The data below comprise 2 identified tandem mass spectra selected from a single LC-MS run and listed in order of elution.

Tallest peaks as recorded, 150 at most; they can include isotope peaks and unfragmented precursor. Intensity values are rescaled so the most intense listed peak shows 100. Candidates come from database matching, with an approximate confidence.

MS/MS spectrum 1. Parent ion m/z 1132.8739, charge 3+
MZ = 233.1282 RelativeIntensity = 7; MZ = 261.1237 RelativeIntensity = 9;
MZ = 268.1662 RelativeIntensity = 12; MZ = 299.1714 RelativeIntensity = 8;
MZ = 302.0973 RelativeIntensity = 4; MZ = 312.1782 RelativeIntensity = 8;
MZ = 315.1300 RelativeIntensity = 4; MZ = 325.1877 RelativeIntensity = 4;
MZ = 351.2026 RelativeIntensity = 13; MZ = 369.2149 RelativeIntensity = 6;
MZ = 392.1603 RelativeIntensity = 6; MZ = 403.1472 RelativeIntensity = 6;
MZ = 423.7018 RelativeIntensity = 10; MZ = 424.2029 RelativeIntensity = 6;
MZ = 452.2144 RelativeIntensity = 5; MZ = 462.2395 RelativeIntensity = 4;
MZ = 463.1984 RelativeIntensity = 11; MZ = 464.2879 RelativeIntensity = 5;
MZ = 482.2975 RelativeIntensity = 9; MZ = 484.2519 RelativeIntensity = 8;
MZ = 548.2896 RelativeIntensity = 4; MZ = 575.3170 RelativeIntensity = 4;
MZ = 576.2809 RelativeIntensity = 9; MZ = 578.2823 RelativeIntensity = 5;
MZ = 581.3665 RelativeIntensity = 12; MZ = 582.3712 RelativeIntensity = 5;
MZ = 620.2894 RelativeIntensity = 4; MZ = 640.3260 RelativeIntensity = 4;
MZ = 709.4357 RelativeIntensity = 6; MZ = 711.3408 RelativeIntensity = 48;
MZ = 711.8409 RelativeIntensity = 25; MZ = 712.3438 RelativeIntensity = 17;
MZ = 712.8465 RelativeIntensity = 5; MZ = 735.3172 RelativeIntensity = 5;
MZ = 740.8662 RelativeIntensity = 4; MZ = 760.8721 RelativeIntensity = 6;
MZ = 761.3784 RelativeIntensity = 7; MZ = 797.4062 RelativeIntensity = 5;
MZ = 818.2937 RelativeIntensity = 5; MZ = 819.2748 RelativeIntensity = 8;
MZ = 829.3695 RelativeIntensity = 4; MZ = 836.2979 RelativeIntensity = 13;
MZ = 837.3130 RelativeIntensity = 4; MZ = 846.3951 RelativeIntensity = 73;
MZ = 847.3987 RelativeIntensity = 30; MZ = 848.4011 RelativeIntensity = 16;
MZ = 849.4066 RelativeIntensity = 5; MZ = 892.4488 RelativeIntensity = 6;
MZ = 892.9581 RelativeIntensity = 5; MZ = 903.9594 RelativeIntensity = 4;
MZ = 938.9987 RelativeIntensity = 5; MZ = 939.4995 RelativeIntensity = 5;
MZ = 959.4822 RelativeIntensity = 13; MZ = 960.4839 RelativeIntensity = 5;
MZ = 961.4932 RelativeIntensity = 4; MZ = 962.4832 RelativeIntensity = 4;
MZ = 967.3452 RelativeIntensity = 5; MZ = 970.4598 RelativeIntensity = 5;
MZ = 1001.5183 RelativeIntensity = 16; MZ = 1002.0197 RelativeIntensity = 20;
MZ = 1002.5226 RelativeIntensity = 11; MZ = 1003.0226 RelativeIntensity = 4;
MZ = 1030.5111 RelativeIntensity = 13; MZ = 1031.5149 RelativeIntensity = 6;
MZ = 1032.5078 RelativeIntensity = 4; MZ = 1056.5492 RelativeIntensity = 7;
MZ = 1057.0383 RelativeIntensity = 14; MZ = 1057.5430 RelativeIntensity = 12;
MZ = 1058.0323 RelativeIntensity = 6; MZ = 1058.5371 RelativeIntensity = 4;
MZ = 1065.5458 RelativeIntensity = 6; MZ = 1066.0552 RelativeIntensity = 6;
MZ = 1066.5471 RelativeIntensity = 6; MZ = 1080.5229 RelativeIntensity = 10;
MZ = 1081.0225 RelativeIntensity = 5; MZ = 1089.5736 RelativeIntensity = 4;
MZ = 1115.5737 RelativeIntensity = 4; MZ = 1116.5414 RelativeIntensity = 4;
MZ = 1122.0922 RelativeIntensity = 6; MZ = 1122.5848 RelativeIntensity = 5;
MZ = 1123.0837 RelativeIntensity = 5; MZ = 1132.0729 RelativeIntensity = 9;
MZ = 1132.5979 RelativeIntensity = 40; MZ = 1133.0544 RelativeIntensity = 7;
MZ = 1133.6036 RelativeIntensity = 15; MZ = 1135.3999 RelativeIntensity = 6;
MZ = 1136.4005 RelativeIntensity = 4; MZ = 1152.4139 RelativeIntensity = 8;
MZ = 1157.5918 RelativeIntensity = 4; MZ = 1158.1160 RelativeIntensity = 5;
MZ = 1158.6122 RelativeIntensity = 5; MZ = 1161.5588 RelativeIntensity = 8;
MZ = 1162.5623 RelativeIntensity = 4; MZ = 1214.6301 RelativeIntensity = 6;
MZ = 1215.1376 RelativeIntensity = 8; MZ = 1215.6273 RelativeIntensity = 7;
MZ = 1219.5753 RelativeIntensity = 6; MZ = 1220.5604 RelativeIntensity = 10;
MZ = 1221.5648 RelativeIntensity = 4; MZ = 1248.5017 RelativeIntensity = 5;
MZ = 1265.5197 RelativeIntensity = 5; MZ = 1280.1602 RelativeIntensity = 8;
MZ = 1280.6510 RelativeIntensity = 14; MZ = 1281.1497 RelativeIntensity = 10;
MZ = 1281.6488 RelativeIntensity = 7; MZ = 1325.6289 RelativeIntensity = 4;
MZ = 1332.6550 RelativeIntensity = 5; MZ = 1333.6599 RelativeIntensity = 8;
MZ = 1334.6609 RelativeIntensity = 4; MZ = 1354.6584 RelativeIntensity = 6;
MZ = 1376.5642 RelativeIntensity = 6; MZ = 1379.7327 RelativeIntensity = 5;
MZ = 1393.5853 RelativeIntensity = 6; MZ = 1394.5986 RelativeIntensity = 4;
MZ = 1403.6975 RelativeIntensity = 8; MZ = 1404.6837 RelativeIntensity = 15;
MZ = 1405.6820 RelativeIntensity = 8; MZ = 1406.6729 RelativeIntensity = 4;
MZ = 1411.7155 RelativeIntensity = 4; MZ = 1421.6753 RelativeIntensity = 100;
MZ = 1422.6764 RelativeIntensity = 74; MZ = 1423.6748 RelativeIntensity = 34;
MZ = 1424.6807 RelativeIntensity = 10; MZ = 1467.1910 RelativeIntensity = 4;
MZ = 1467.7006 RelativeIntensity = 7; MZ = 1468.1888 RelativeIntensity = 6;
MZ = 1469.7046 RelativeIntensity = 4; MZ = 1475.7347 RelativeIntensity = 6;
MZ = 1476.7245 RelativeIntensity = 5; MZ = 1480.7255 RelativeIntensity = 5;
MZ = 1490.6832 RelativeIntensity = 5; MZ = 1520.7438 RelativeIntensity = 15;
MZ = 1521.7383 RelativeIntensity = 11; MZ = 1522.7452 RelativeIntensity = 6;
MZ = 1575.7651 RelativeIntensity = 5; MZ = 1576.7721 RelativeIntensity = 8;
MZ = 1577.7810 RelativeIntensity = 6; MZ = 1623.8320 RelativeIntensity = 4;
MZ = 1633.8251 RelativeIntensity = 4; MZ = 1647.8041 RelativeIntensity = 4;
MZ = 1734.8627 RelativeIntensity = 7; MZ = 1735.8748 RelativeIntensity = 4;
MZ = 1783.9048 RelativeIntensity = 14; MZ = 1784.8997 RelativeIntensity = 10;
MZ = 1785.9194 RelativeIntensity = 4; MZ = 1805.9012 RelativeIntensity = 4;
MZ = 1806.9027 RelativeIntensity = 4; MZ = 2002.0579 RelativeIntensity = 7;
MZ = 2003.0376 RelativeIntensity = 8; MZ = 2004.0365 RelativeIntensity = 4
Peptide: DADTGDNFMNAIQPVATLVPYMALPGNHEHR at M+2, 99%
PTMs: none; Calculated monoisotopic mass: 3393.5870 Da; Cleavages seen: 19 of 30
Peak labels: 233.13: int. PY-28, 261.12: int. PY, 268.17: int. PVA, 299.17: int. NAI, 302.10: b3, 312.18: y2, 325.19: int. QPV, 369.21: int. PVAT, 392.16: int. PYM, 403.15: b4, 423.70: y7^2+, 424.20: y7^2+ isotope, 463.20: int. PYMA, 482.30: int. PVATL, 576.28: int. PYMAL, 578.28: y4, 581.37: int. PVATLV, 582.37: int. PVATLV isotope, 711.34: y12^2+, 711.84: y12^2+ isotope, 712.34: y12^2+ 2nd isotope, 712.85: y12^2+ 3rd isotope, 760.87: y13^2+, 761.38: y13^2+ isotope, 818.29: b8-18, 819.27: b8-17, 829.37: y7-17, 836.30: b8, 846.40: y7, 847.40: y7 isotope, 848.40: y7 2nd isotope, 849.41: y7 3rd isotope, 959.48: y8, 960.48: y8 isotope, 961.49: y8 2nd isotope, 967.35: b9, 1001.52: y18^2+, 1002.02: y18^2+ isotope, 1002.52: y18^2+ 2nd isotope, 1003.02: y18^2+ 3rd isotope, 1030.51: y9, 1031.51: y9 isotope, 1056.55: y19-18^2+, 1057.04: y19-17^2+, 1057.54: y19-17^2+ isotope, 1065.55: y19^2+, 1066.06: y19^2+ isotope, 1122.09: y20^2+, 1122.58: y20^2+ isotope, 1123.08: y20^2+ 2nd isotope, 1135.40: b11-17, 1136.40: b11-17 isotope, 1152.41: b11, 1157.59: y21^2+, 1161.56: y10, 1162.56: y10 isotope, 1214.63: y22^2+, 1215.14: y22^2+ isotope, 1248.50: b12-17, 1265.52: b12, 1280.16: y23^2+, 1280.65: y23^2+ isotope, 1281.15: y23^2+ 2nd isotope, 1281.65: y23^2+ 3rd isotope, 1376.56: b13-17, 1393.59: b13, 1394.60: b13 isotope, 1421.68: y12, 1422.68: y12 isotope, 1423.67: y12 2nd isotope, 1424.68: y12 3rd isotope, 1520.74: y13, 1521.74: y13 isotope, 1522.75: y13 2nd isotope, 1633.83: y14, 1734.86: y15, 1735.87: y15 isotope, 1805.90: y16, 1806.90: y16 isotope, 2002.06: y18

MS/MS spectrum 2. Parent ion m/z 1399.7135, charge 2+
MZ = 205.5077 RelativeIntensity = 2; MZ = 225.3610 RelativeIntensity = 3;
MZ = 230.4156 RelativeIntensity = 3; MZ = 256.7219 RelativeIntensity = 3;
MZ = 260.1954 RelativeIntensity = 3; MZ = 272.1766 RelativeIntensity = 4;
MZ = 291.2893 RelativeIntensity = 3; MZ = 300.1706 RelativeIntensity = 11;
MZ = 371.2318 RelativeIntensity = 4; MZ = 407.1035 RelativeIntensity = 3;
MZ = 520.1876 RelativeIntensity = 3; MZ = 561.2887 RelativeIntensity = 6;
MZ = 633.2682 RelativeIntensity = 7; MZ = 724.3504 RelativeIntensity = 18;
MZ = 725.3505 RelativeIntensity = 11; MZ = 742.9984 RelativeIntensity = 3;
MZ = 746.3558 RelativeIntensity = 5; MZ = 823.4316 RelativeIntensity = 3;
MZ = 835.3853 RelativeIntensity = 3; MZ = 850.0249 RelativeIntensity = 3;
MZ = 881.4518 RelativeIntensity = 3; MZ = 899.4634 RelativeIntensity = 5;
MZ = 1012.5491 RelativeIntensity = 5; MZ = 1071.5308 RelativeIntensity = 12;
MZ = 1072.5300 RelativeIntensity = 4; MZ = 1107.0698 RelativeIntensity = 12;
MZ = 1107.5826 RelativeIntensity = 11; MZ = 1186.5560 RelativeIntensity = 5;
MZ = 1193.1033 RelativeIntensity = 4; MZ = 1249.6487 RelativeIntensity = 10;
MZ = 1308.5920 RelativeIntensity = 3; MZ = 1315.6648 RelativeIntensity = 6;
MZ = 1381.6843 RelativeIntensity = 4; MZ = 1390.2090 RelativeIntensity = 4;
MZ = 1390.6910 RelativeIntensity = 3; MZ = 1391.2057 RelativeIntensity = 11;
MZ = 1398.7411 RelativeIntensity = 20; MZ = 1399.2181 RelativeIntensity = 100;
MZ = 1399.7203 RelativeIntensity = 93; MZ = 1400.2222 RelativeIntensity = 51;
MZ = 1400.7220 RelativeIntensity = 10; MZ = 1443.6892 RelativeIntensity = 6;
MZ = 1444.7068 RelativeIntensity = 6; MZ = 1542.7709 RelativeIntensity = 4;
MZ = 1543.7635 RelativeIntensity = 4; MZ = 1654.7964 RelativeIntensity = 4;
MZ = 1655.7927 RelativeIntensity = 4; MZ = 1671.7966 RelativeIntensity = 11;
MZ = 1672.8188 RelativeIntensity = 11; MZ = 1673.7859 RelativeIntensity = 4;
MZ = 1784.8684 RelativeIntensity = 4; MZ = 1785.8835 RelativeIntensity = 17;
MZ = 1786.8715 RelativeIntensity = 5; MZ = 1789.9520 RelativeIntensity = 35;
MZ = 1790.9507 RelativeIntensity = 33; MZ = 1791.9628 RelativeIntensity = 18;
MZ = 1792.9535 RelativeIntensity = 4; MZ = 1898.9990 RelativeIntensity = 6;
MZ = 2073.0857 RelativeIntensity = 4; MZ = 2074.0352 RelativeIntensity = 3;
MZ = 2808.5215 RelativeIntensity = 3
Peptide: LWLGDSNLLIEVEKDFTVYGDELK at M+2, 90%
PTMs: none; Calculated monoisotopic mass: 2795.4269 Da; Cleavages seen: 12 of 23
Peak labels: 260.20: y2, 272.18: a2, 300.17: b2, 371.23: y3-18, 561.29: y5, 724.35: y6, 725.35: y6 isotope, 823.43: y7, 881.45: b8-18, 899.46: b8, 1012.55: b9, 1071.53: y9, 1072.53: y9 isotope, 1186.56: y10, 1390.21: p-17^2+, 1443.69: y12, 1542.77: y13, 1543.76: y13 isotope, 1654.80: y14-17, 1655.79: y14-17 isotope, 1671.80: y14, 1784.87: y15, 1785.88: y15 isotope, 2073.09: b18

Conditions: Taxonomy: Nematostella vectensis. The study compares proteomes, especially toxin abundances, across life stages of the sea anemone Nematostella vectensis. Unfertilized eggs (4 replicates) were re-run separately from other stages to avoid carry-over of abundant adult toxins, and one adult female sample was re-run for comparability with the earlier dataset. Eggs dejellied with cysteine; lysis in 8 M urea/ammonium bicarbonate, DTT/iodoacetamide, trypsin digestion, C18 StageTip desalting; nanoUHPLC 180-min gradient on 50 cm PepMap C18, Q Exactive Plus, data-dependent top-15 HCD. Proteolysis: trypsin. Note that fragmentation was by HCD.